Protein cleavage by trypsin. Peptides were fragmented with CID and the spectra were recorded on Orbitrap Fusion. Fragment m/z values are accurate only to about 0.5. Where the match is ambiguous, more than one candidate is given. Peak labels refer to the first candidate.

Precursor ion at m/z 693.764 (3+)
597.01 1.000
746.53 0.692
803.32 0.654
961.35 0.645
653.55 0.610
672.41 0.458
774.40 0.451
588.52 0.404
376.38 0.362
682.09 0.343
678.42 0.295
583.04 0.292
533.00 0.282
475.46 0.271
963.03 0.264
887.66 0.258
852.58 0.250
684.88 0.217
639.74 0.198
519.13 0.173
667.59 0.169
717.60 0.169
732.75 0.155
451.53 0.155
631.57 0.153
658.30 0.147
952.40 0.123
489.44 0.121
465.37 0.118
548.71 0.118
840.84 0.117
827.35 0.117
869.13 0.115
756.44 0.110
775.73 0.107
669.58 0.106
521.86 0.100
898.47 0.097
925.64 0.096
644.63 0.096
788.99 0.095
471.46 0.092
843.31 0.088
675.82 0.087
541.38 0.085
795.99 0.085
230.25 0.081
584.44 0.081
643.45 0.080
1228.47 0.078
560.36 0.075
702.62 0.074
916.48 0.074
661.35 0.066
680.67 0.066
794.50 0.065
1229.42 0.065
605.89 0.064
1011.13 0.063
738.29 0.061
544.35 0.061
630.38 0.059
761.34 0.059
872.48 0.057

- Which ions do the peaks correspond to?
  y1 376.38
y2 475.46
y3 588.52
y4 717.60
y5 774.40
y6 887.66
y11^2 869.13
b4^2 451.53
b5^2 533.00
b6^2 597.01
b7^2 653.55
b8^2 682.09
b9^2 746.53
b10^2 803.32
b11^2 852.58
b7-H2O^2 644.63

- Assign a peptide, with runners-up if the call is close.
  [TMT6plex]-LK[TMT6plex]SNYQLGELVK[TMT6plex], high, 99%

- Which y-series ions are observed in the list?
  y1, y2, y3, y4, y5, y6 and y11.